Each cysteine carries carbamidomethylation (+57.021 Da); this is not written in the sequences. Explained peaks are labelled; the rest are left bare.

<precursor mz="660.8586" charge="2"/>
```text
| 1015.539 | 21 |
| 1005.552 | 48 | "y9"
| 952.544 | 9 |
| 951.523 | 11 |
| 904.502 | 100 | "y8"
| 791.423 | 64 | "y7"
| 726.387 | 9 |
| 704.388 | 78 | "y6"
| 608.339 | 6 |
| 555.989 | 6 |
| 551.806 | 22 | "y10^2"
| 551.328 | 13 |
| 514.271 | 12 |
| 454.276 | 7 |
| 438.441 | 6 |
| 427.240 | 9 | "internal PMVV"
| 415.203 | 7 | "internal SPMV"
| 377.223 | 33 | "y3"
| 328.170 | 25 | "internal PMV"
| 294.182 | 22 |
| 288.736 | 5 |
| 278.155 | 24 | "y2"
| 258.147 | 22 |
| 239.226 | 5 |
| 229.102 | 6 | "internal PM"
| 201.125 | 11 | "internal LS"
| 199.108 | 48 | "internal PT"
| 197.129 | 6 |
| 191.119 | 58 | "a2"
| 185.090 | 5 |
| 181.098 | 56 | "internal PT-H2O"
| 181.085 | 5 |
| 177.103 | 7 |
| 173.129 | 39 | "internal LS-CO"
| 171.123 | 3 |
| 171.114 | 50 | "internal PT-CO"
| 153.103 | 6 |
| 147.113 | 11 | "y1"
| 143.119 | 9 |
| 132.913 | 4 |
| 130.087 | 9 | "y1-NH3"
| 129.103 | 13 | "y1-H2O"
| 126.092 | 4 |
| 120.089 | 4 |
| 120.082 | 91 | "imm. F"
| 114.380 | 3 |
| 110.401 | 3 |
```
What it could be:
* AFPTLSPMVVMK (confidence 0.99)
PTMs: none
Molecular formula: C61H101N13O15S2
Calculated monoisotopic mass: 1319.6982 Da
Error: +3.4 ppm
Matched intensity: 79%
Protein: CLOCK-interacting pacemaker (CIPC, Q9C0C6)
Location: 85-96
Protein's organism: Homo sapiens
Neutral mass: 1319.703 Da
Residues the ladder does not order: A1-F2, P7-V9

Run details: The analysed material came from Homo sapiens. Dissociation method: HCD.